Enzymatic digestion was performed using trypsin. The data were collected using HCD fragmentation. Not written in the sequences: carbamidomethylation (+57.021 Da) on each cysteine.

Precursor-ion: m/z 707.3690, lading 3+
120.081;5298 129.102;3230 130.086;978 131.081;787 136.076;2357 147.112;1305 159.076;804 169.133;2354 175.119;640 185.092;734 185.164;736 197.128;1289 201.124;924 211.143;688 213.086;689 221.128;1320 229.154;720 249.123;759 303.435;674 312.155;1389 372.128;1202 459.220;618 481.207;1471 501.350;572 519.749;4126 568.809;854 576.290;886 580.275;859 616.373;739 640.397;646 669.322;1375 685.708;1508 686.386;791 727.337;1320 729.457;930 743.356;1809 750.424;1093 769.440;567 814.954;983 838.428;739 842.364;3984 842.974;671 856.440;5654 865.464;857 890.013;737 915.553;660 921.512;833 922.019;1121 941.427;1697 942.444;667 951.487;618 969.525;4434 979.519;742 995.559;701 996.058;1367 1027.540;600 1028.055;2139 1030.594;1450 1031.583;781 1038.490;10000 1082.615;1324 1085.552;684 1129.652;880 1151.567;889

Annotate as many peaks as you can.
y1 +K = 147.112; y4 +CSS = 481.207; y5 +V = 580.275; y6 +F = 727.337; y7 +D = 842.364; y9 +PV = 1038.490; y9 2+ = 519.749; y10 +L = 1151.567; y10 2+ = 576.290; b7 = 743.356; b8 +L = 856.440; b9 +I = 969.525; b10 +L = 1082.615; y1-H2O = 129.102; y1-NH3 = 130.086; b5-H2O 2+ = 249.123; b8-H2O = 838.428; int. PV-CO = 169.133; int. PV = 197.128; int. LP = 211.143; int. PVD = 312.155; int. PVDF = 459.220; F immonium = 120.081

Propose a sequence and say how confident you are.
1) AEEKGVELILPVDFVCSSK, probability 99%